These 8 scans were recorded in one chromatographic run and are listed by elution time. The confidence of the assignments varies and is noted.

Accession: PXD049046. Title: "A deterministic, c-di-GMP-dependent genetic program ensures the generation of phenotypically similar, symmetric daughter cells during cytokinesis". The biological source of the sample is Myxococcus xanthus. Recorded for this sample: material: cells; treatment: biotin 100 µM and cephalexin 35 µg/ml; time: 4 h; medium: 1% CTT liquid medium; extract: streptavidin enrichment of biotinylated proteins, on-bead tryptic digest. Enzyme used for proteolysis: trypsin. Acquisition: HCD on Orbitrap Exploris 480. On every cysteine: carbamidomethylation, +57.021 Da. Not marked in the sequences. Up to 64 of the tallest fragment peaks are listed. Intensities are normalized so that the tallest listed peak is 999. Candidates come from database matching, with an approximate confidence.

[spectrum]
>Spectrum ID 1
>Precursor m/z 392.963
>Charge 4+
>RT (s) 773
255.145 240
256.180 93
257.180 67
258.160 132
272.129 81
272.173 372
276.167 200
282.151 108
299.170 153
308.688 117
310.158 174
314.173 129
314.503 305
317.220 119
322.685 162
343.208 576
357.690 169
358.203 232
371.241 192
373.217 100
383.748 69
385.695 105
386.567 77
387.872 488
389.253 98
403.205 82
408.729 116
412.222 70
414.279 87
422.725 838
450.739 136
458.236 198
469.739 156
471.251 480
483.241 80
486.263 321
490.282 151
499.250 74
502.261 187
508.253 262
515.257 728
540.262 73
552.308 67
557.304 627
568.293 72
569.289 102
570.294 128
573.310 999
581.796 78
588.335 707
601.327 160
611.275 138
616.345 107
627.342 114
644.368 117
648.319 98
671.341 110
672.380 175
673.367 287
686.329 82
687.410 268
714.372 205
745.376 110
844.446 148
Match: PVGRPHAEPLGDAPR
Match probability: 0.99
Annotation: y2-NH3 255.145 | y2 272.173 | b8(3+) 282.151 | b6-NH3(2+) 314.173 | b9(3+) 314.503 | b6(2+) 322.685 | y3 343.208 | b7(2+) 358.203 | b8(2+) 422.725 | y4 458.236 | b9(2+) 471.251 | b5-NH3 490.282 | y5 515.257 | b6 644.368 | b8 844.446

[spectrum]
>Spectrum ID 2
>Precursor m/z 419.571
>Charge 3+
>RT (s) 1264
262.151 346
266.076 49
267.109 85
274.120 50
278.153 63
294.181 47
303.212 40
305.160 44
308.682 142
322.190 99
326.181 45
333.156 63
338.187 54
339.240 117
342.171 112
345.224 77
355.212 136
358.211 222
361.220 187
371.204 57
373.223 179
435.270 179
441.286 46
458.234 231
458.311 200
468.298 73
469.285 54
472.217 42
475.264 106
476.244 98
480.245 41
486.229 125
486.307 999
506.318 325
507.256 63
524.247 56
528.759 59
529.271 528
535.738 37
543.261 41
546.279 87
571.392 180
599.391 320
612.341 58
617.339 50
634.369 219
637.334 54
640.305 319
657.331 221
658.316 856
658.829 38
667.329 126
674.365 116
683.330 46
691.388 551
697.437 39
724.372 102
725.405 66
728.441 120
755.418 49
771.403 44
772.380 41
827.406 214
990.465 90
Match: KPFLLEAN(-nh3)VSR
Match probability: 0.70
Annotation: y2 262.151 | a3 345.224 | b3-H2O 355.212 | int. PFL 358.211 | y3 361.220 | b3 373.223 | y4 458.234 | a4 458.311 | b4-H2O 468.298 | b4-NH3 469.285 | b4 486.307 | y5 529.271 | a5 571.392 | b5 599.391 | y6-H2O 640.305 | y6 658.316 | b6 728.441 | y7 771.403

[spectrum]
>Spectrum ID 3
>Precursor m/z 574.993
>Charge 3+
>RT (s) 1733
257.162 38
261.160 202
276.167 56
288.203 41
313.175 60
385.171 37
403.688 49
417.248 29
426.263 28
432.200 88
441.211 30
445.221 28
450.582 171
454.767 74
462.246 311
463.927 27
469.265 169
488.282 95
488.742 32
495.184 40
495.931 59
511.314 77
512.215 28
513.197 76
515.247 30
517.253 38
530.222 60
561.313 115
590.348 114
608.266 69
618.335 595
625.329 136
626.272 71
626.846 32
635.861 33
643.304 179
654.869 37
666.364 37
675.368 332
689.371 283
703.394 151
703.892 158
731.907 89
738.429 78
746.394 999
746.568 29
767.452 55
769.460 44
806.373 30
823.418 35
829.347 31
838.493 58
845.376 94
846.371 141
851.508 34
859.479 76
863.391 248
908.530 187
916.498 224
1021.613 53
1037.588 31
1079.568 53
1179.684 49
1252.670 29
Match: FILPGGTQAASALHLAR
Match probability: 0.85
Annotation: b2 261.160 | int. PGGTQ 441.211 | y14(3+) 450.582 | y11-NH3(2+) 561.313 | y13-NH3(2+) 618.335 | y13(2+) 626.846 | y14-H2O(2+) 666.364 | y14(2+) 675.368 | y15(2+) 731.907 | y7 767.452 | y8 838.493 | y10 1037.588 | y13 1252.670

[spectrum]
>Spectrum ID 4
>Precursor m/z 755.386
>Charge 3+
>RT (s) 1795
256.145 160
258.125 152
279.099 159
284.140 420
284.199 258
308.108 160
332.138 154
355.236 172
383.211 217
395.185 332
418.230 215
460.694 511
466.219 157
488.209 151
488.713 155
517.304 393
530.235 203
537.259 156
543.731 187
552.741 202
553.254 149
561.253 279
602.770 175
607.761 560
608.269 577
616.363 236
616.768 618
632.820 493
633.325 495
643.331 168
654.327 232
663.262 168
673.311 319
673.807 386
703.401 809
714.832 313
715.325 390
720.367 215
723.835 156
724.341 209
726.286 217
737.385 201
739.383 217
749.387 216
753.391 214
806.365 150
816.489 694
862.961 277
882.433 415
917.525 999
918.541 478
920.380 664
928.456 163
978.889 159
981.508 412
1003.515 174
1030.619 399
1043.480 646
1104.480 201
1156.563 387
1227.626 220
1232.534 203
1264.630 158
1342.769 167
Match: AWHAAHMDPSQLTLSVVGDVK picked at isotope +2
Match probability: 0.99
Annotation: b2 258.125 | b3 395.185 | y4 418.230 | b8(2+) 460.694 | b4 466.219 | y5 517.304 | b5 537.259 | b10-H2O(2+) 543.731 | b10(2+) 552.741 | b11-H2O(2+) 607.761 | b11-H2O(2+) iso1 608.269 | y6 616.363 | b11(2+) 616.768 | b12(2+) 673.311 | b12(2+) iso1 673.807 | y7 703.401 | b13-H2O(2+) 714.832 | b13-NH3(2+) 715.325 | b13(2+) 723.835 | b13(2+) iso1 724.341 | y8 816.489 | y9 917.525 | b8 920.380 | y10 1030.619 | b10 1104.480 | b11 1232.534 | y13 1342.769

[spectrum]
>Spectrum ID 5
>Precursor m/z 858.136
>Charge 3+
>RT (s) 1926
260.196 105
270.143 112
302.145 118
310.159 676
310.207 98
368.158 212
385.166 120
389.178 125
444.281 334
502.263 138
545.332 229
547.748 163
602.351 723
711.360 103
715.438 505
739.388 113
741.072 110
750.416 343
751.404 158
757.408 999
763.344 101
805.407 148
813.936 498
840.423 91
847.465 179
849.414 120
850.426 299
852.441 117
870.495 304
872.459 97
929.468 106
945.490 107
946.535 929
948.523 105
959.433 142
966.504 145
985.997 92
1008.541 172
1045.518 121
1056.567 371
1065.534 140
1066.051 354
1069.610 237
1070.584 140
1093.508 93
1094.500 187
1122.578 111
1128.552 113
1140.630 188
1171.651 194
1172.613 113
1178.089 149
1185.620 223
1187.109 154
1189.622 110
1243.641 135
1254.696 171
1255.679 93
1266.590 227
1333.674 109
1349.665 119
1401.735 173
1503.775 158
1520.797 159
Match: SLLAVHEPVPQFNAK(bio)LGPSTLK
Match probability: 0.90
Annotation: y2 260.196 | y5 545.332 | y6 602.351 | y7 715.438 | b7 750.416 | y13(2+) 813.936 | b8 847.465 | b9 946.535 | y8 1069.610 | y9 1140.630 | b11 1171.651 | y10 1254.696 | y11 1401.735 | b14 1503.775

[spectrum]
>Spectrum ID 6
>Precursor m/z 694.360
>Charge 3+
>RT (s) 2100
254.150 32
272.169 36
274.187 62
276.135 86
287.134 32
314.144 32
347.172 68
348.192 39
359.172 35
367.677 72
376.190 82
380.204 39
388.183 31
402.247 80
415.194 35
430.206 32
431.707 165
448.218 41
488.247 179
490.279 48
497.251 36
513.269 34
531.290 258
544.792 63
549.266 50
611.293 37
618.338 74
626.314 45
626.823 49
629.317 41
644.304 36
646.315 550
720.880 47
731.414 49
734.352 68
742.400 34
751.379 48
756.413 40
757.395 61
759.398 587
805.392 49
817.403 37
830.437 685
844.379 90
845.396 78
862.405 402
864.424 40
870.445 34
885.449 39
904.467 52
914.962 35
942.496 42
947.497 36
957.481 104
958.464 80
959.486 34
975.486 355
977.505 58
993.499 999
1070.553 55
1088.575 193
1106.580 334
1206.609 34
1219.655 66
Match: FAGATTGQQLLYALDEQVR
Match probability: 0.99
Annotation: y2 274.187 | b3 276.135 | int. TGQ 287.134 | int. GQQ 314.144 | b4 347.172 | int. LYA 348.192 | y6(2+) 380.204 | int. TTGQ 388.183 | y3 402.247 | int. TGQQ 415.194 | b5-H2O 430.206 | b5 448.218 | y8-H2O(2+) 488.247 | y8(2+) 497.251 | y4-H2O 513.269 | y4 531.290 | y9-H2O(2+) 544.792 | b6 549.266 | y5 646.315 | b8 734.352 | y6 759.398 | y7 830.437 | b9 862.405 | a10 947.497 | b10-H2O 957.481 | b10-NH3 958.464 | b10 975.486 | y8 993.499 | b11-H2O 1070.553 | b11 1088.575 | y9 1106.580 | y10 1219.655

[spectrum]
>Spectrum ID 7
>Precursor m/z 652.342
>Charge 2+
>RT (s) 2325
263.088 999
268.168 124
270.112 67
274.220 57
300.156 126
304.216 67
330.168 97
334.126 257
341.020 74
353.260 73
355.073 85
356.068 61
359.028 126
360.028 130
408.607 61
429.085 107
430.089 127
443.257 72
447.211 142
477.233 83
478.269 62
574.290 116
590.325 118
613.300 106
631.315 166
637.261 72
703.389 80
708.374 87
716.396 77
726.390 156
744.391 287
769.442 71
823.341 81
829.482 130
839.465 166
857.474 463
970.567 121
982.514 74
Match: GPIFTDLLLADE
Match probability: 0.99
Annotation: y2 263.088 | b3 268.168 | int. LAD 300.156 | int. TDL 330.168 | y3 334.126 | y4 447.211 | int. PIFTD 574.290 | b6-H2O 613.300 | b6 631.315 | a7 716.396 | b7-H2O 726.390 | b7 744.391 | a8 829.482 | b8-H2O 839.465 | b8 857.474 | b9 970.567

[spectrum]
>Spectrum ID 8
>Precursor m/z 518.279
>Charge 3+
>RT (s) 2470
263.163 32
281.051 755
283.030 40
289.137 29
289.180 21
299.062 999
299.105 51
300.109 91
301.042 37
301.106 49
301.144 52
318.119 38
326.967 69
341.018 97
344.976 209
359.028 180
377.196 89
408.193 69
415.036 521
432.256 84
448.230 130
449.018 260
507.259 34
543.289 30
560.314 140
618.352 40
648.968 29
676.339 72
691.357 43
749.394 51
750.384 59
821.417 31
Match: PYFVLELMQGSLR
Match probability: 0.90
Annotation: b3 408.193 | y4 432.256 | b4 507.259 | y5-NH3 543.289 | y5 560.314 | y6 691.357 | b6 749.394